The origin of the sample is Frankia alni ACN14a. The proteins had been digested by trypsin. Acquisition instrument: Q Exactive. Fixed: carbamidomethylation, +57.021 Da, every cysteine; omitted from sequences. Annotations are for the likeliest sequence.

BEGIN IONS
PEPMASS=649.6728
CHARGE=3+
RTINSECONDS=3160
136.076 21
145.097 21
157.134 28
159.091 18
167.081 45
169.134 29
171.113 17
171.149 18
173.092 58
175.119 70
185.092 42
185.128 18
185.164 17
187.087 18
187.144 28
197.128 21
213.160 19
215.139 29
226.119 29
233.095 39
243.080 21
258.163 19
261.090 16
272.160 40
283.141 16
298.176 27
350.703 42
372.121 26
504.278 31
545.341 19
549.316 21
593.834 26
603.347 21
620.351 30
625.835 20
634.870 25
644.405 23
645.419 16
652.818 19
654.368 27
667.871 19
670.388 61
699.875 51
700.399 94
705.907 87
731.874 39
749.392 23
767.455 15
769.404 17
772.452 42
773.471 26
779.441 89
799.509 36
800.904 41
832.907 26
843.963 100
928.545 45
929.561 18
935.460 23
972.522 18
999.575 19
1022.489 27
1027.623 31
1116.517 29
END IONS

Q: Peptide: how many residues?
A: 17 amino acid residues.

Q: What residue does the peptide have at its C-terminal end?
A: Arginine, R.

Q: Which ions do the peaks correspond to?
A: {"175.119": "y1", "233.095": "a2", "243.080": "b2-H2O", "261.090": "b2", "350.703": "y6++", "372.121": "b3-H2O", "504.278": "y4", "603.347": "y5", "634.870": "y11++", "670.388": "y12++", "700.399": "y6", "705.907": "y13++", "779.441": "y14++", "843.963": "y15++", "1116.517": "b10-H2O"}

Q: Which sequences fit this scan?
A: EMEFAALREGLPVETVR (prob. 0.99)